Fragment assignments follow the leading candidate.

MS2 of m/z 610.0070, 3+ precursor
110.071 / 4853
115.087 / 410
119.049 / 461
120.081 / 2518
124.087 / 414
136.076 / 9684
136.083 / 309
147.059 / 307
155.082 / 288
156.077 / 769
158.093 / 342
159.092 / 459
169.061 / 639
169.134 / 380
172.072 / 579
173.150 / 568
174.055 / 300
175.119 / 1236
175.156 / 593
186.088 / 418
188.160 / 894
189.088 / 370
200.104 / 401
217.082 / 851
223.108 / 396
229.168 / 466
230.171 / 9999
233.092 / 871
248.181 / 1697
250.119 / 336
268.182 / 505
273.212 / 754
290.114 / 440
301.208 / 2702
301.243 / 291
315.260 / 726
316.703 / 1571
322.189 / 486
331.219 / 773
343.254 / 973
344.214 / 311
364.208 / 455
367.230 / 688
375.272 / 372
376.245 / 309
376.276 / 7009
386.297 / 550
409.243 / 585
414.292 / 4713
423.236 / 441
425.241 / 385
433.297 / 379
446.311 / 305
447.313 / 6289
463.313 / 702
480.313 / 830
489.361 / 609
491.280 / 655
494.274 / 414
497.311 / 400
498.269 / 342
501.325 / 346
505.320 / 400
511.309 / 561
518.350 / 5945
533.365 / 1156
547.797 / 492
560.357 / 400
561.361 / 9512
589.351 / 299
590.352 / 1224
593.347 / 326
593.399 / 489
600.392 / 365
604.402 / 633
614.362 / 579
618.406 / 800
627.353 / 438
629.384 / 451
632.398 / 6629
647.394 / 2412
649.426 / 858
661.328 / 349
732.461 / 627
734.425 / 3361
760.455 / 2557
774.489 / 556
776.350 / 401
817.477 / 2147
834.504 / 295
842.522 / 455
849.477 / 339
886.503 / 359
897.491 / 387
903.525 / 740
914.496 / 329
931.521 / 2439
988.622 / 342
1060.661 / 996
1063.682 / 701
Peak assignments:
230.171	whole tag
136.076	Y immonium
561.361	b(3)
376.276	y(1)
632.398	b(4)
447.313	y(2)
518.350	y(3)
414.292	b(2)
734.425	y(5)
301.208	b(1)
760.455	b(5)
120.081	F immonium
931.521	b(7)
647.394	y(4)
817.477	b(6)
533.365	a(3)
217.082	int(SE)
273.212	a(1)
903.525	a(7)
604.402	a(4)
732.461	a(5)
172.072	int(GN)
386.297	a(2)
629.384	y(4)-H2O
186.088	int(QG)
200.104	int(AQ)
897.491	y(6)
189.088	int(SE-CO)
501.325	y(3)-NH3
158.093	int(QG-CO)
914.496	b(7)-NH3
Best match: [TMT6plex]-ALFAQGNYSEAAK[TMT6plex] (secure, 99%)
Formula: C77[13C]8H132N18[15N]2O24; Mass error: +3.2 ppm; From protein: Clathrin heavy chain 1 (CLTC, Q00610); Residues: 370-382; Organism: Homo sapiens; Order taken from the database: none

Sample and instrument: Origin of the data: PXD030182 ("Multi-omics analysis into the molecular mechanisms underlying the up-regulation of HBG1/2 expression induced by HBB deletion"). Sample from Homo sapiens. Sample conditions: strain: HUDEP2; material: cells; mixed conditions: wild type and HBB knockout. Cleavage enzyme: trypsin. Fragmentation: HCD; instrument: LTQ Orbitrap.